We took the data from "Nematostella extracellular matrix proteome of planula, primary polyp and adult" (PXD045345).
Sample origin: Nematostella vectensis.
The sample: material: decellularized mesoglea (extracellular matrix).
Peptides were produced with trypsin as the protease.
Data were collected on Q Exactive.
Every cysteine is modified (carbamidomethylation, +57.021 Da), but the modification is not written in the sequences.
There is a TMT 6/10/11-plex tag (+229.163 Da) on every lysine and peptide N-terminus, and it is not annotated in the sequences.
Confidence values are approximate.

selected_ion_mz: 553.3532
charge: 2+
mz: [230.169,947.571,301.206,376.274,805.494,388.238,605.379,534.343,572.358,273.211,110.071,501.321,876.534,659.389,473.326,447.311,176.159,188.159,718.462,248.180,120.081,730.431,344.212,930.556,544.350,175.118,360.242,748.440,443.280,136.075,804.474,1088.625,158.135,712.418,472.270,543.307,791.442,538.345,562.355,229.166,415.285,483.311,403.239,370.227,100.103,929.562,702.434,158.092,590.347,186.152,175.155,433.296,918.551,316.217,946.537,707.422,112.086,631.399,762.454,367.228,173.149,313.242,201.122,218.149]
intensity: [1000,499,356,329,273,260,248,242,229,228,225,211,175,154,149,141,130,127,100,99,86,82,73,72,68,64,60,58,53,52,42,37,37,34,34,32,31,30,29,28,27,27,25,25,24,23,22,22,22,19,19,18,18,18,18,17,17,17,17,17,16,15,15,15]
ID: ASLASAK
Estimated confidence: 99%
Runners-up: none
Mods: only the fixed ones
Chemical formula: C43[13C]8H90N10[15N]2O14
Cleavages seen: 6 of 6
Neutral mass: 1104.692 Da
Peak identities: 376.274 y1 +K, 447.311 y2 +A, 534.343 y3 +S, 605.379 y4 +A, 718.462 y5 +L, 805.494 y6 +S, 301.206 b1 +A, 388.238 b2 +S, 501.321 b3 +L, 572.358 b4 +A, 659.389 b5 +S, 730.431 b6 +A, 370.227 b2-H2O, 483.311 b3-H2O, 712.418 b6-H2O, 273.211 a1, 360.242 a2, 473.326 a3, 631.399 a5, 702.434 a6, 544.350 parent-H2O^2, 201.122 int SL, 230.169 intact tag